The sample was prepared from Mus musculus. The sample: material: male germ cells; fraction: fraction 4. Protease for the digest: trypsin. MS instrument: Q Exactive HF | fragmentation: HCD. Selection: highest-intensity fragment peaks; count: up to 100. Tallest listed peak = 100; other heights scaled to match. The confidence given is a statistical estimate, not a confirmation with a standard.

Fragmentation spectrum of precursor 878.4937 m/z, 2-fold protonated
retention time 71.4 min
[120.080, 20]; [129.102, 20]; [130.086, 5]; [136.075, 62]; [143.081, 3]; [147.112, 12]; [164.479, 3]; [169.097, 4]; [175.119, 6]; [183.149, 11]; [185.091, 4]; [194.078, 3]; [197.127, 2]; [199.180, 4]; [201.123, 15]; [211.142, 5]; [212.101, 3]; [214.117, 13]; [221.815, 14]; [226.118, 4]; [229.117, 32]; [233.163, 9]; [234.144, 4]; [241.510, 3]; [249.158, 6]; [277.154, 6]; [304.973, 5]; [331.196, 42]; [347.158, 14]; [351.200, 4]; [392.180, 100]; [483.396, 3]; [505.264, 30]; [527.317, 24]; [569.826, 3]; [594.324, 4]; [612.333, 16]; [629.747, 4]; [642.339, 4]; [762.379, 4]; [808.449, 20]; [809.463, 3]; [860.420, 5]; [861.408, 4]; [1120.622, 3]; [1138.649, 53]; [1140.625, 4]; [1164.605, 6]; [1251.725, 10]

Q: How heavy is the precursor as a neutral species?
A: Subtract 1.00728 from the m/z and multiply the result by 2: 1754.973 Da.

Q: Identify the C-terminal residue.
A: Lysine [K].

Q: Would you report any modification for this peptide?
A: No, none to report.

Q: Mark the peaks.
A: 129.102 (y1-H2O), 130.086 (y1-NH3), 136.075 (Imm-Y), 147.112 (y1), 183.149 (internal IP-CO), 185.091 (internal PS), 197.127 (internal PV), 201.123 (a2), 211.142 (internal IP), 229.117 (b2), 234.144 (y2), 249.158 (internal LY-CO), 277.154 (internal LY), 331.196 (y3), 392.180 (b3), 505.264 (b4), 527.317 (y5), 569.826 (y11^2), 612.333 (internal PLSAKD), 642.339 (y6), 1120.622 (y11-H2O), 1138.649 (y11), 1251.725 (y12)

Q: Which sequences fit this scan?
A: DLYLIPLSAKDPVPSK
Chance of being right: 0.99
Next best: nothing close

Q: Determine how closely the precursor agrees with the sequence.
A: Referenced to the computed m/z of 878.4982, the error is -5.1 ppm.

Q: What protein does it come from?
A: Death-inducer obliterator 1 (Dido1, Q8C9B9), residues 1153 to 1168.